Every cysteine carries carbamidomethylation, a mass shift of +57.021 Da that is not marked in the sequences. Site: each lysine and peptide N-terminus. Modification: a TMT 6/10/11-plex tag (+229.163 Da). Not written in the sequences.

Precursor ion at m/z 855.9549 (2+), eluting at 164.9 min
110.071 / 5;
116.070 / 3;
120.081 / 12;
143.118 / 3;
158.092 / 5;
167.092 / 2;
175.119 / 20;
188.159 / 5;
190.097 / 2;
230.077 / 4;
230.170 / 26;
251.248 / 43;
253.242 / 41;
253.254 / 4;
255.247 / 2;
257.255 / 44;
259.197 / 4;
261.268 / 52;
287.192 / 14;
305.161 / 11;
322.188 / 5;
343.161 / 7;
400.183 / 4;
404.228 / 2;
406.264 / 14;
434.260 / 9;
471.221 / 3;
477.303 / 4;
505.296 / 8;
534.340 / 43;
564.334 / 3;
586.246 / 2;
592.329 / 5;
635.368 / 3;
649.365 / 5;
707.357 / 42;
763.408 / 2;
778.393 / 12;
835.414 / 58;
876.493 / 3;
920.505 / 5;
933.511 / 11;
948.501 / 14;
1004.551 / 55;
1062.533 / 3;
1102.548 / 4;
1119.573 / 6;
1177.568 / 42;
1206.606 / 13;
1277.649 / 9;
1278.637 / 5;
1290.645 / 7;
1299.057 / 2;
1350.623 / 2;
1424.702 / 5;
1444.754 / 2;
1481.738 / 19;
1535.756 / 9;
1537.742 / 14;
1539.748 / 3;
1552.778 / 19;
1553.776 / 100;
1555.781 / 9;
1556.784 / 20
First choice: GFASDAGINDLVFR
Estimated confidence: 99%
Modified residues: only the fixed ones; Calculated monoisotopic mass: 1709.8940 Da; Precursor mass error: +0.7 ppm; Matched intensity: 54%; Backbone bonds with an ion: 13 of 13; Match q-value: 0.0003; Species: Mytilus galloprovincialis; Order not shown by the fragments: none
Peak assignments: imm F 120.08; y1-NH3 158.09; y1 175.12; int(ND) 230.08; intact tag 230.17; a1 259.20; b1 287.19; y2-NH3 305.16; y2 322.19; int(IND) 343.16; int(GIND) 400.18; y3-NH3 404.23; a2 406.26; b2 434.26; a3 477.30; b3 505.30; y4 534.34; a4 564.33; b4 592.33; y5 649.37; b5 707.36; y6 763.41; b6 778.39; b7 835.41; y7 876.49; a8 920.51; y8 933.51; b8 948.50; y9 1004.55; b9 1062.53; y10-NH3 1102.55; y10 1119.57; b10 1177.57; y11 1206.61; y12 1277.65; b11 1290.65; y13 1424.70

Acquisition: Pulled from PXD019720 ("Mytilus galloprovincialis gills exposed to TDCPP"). The sample was prepared from Mytilus galloprovincialis. Experimental condition: run type: fraction series; material: gills; mixed conditions: control, solvent control (acetone) and TDCPP 10 µg/L at 7 and 28 days; extract: high pH reversed-phase peptide fraction; fraction: fraction 5. Proteins were digested with trypsin. Spectra were acquired on LTQ Orbitrap Elite.